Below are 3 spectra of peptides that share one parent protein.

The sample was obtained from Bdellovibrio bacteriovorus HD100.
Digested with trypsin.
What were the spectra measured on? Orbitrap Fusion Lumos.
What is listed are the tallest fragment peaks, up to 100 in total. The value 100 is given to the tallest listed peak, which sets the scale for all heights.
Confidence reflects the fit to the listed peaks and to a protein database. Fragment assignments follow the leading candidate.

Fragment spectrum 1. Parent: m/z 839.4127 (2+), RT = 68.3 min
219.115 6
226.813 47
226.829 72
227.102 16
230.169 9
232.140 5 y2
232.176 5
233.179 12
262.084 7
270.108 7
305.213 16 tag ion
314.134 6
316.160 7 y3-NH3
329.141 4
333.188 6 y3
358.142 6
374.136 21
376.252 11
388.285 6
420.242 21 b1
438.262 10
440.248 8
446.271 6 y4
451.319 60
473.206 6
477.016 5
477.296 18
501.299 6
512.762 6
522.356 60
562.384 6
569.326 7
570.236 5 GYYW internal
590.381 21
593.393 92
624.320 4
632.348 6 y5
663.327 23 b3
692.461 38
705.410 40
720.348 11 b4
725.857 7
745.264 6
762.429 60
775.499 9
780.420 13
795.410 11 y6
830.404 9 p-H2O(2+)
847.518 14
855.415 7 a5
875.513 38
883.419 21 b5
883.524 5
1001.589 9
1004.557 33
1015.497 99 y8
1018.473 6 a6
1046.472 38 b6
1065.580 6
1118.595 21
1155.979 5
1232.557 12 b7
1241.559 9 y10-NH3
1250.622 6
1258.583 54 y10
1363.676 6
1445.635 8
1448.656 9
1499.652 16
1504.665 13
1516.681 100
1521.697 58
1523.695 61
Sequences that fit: {"[+304.2071]-DQDGYYWITGR": 0.99}
Likely interfering peptide: [+304.2071]-ATIDGLENMNSPEM[+15.9949]VAAK[+304.2071], 3+, precursor 839.10. Ions: y1 451.319, b2 477.296, y2 522.356, b3 590.381, y3 593.393, y4 692.461, b4 705.410, b5 762.429, b6 875.513, b7 1004.557, b8 1118.595, b10 1363.676

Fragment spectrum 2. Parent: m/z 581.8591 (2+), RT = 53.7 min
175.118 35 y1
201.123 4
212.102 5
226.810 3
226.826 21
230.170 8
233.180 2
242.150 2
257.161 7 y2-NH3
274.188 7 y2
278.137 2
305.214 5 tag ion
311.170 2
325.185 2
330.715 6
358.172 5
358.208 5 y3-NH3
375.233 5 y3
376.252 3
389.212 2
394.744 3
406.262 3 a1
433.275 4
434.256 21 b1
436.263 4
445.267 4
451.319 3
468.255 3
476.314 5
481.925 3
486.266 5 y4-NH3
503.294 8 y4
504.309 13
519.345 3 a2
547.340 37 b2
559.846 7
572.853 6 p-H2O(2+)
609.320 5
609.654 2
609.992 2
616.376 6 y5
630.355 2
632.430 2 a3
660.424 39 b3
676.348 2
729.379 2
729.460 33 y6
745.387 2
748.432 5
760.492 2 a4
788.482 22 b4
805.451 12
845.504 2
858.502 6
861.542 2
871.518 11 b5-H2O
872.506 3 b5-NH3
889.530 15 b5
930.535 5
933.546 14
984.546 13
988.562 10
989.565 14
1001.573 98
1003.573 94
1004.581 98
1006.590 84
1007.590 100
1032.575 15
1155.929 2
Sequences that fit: {"[+304.2071]-ELIQTVR": 0.99}

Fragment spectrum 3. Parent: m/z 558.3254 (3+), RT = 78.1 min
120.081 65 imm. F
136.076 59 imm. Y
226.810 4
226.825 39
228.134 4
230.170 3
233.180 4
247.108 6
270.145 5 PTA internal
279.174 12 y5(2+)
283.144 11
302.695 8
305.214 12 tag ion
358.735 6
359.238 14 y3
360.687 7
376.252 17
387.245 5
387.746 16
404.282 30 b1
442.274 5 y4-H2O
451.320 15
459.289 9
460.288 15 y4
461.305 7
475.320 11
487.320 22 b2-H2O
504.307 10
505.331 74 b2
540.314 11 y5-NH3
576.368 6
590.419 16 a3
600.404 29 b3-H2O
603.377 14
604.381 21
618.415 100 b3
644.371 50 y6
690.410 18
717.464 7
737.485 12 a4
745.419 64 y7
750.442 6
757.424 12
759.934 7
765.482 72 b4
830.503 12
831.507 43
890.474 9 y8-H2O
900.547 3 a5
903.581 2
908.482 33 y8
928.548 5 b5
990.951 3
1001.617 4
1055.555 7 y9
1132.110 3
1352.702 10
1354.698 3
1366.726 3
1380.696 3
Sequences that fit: {"[+304.2071]-VTIFYTSPTAIR": 0.99}

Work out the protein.
Acetyl-coenzyme A synthetase (acsA, Q6MNF1).

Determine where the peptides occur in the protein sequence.
VTIFYTSPTAIR (348-359), DQDGYYWITGR (502-512), ELIQTVR (575-581).

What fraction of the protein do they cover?
Covered: 30 of 645 residues = 5%.